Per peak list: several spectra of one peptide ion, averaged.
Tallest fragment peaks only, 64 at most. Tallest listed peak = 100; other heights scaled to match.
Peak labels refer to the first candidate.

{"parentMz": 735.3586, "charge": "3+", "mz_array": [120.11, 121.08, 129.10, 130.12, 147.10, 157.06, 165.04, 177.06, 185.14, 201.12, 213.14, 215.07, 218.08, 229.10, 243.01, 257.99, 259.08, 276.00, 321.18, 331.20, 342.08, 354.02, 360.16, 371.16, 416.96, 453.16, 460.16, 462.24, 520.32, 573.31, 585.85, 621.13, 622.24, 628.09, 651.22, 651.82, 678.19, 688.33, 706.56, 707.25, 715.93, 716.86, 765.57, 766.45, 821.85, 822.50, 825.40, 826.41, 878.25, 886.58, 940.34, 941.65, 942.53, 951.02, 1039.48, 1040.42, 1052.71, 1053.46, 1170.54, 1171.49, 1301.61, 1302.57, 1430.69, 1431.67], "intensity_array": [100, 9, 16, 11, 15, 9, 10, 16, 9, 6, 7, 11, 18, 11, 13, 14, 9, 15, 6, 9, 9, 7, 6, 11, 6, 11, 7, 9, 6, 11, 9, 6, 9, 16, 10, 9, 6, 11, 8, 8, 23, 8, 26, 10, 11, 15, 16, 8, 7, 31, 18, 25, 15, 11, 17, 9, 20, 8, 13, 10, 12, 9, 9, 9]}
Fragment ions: y1 +K 147.10 | y2 +A 218.08 | y3 +L 331.20 | y4 +E 460.16 | y5 +I 573.31 | y6 +D 688.33 | y7 +H 825.40 | y8 +D 940.34 | y9 +V 1039.48 | y9(2+) 520.32 | y10 +M 1170.54 | y10(2+) 585.85 | y11 +M 1301.61 | y11(2+) 651.22 | y12 +E 1430.69 | y12(2+) 715.93 | y13(2+) +V 765.57 | y14(2+) +L 821.85 | y15(2+) +E 886.58 | y16(2+) +Q(+0.98) 951.02 | y18(2+) +GF 1053.46 | b2 +VG 157.06 | y2-17 201.12 | a2 or y1-18 129.10 | imm. F 120.11 | y7 M+1 826.41 | y9 M+1 1040.42 | y10 M+1 1171.49 | y11 M+1 1302.57 | y12 M+1 1431.67
Possible identities:
1. VGFQ(+0.98)ELVEMMVDHDIELAK (confident, 99%)
PTMs: deamidation on Q4
Formula: C97H154N22O32S2
Theoretical neutral mass: 2203.0541 Da
Matched intensity: 56%
Backbone bonds with an ion: 18 of 18
Order taken from the database: none

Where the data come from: The sample was obtained from Zea mays. Fragmentation technique: HCD. Fragment masses are of low resolution, good to about 0.5 m/z.